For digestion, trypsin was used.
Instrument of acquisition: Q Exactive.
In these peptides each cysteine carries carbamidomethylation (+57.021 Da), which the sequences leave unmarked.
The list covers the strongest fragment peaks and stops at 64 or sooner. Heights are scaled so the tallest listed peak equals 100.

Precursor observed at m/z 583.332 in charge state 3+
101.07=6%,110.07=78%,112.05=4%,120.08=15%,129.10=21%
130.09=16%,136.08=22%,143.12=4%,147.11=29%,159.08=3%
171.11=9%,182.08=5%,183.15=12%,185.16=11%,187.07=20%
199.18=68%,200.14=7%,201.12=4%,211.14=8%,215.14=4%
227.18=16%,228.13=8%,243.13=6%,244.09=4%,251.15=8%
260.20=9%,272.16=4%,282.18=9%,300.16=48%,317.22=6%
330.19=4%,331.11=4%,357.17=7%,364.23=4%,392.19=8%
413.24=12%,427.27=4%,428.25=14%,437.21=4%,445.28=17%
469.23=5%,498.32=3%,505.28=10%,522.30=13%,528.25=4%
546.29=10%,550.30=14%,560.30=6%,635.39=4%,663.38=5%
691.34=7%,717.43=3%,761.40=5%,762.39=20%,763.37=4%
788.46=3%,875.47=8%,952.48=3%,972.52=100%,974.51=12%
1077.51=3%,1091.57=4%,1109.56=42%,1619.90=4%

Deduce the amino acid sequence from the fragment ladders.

With m/z 583.332 and charge 3+, the precursor has a neutral mass of 1746.974 Da.

We read the y series from the C-terminus, starting from water plus a proton (19.018):
y1 147.11: +128.09 = K
y2 260.20: +113.09 = L/I
y3 317.22: +57.02 = G
y4 445.28: +128.06 = Q
y5 560.30: +115.02 = D
y6 691.34: +131.04 = M
y7 762.39: +71.05 = A
y8 875.47: +113.08 = L/I
y9 972.52: +97.05 = P
y10 1109.56: +137.04 = H
Step from the final y ion to the whole peptide (MH+): 638.42 = an unresolved gap

Reading from the N-terminal end, the b series starts at a proton (1.007):
b2 227.18: +226.17 = a gap consistent with L/I + L/I
b ion 413.24: +186.06 = maybe W, or A + D, or E + G; order not shown

Between the cleavages of b 413.24 and y 1109.56, by the precursor mass: 226.19 = an unresolved gap

That gives (226.17 Da)(186.06 Da)(226.19 Da)HPLAMDQGLK; these steps do not settle the rest. Each L may be isoleucine.

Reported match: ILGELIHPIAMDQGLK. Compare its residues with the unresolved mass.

The gap of 226.17 is IL, calculated 226.168.
The gap of 186.06 is GE, calculated 186.064.
The gap of 226.19 is LI, calculated 226.168.
The peptide's calculated mass is 1746.970 Da.

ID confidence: 99%
Peak assignments: [(101.07, "immonium Q"), (110.07, "immonium H"), (129.10, "y1-H2O"), (130.09, "y1-NH3"), (143.12, "int LG-CO"), (147.11, "y1"), (159.08, "int GE-CO"), (171.11, "int LG"), (183.15, "int PI-CO"), (187.07, "int GE"), (199.18, "a2"), (211.14, "int PI"), (215.14, "int EL-CO"), (227.18, "b2"), (243.13, "int EL"), (244.09, "int DQ"), (251.15, "int IH"), (260.20, "y2"), (282.18, "int PIA"), (300.16, "int LGE"), (317.22, "y3"), (364.23, "int LIH"), (413.24, "b4"), (427.27, "y4-H2O"), (428.25, "y4-NH3"), (445.28, "y4"), (528.25, "int PIAMD"), (546.29, "y10-H2O²⁺"), (560.30, "y5"), (691.34, "y6"), (761.40, "y14²⁺"), (762.39, "y7"), (875.47, "y8"), (972.52, "y9"), (1091.57, "y10-H2O"), (1109.56, "y10")]